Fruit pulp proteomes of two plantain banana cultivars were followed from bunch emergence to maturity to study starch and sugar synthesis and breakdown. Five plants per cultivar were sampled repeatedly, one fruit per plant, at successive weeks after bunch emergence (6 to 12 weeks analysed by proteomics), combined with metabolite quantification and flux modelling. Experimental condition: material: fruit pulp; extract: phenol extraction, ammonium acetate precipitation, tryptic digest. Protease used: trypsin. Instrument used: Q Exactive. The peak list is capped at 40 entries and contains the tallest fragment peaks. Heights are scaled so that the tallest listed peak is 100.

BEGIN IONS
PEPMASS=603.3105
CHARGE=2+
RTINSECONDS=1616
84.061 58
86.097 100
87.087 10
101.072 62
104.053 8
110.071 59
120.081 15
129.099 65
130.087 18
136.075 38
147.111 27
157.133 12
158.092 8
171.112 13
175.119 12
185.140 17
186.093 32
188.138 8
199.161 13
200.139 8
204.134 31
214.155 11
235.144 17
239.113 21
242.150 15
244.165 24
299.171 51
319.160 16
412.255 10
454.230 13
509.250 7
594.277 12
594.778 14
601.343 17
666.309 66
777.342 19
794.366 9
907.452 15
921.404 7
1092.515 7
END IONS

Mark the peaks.
86.10 = immonium L/I, 101.07 = immonium Q, 130.09 = y1-NH3, 136.08 = immonium Y, 147.11 = y1, 171.11 = b2, 214.16 = QL-CO internal, 242.15 = QL internal, 299.17 = b3, 412.26 = b4, 454.23 = y4, 509.25 = y9-H2O²⁺, 666.31 = y6, 777.34 = y7-NH3, 794.37 = y7, 907.45 = y8

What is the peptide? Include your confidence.
  LGQLQPDGSYK 0.99

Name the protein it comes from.
Costars family protein (GSMUA_336950.1, A0A804K2C6, Musa acuminata), residues 17 to 27 (not unique: other genes encoding it, 1).

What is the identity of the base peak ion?
Identity of m/z 86.097: immonium L/I - the immonium ion of leucine or isoleucine.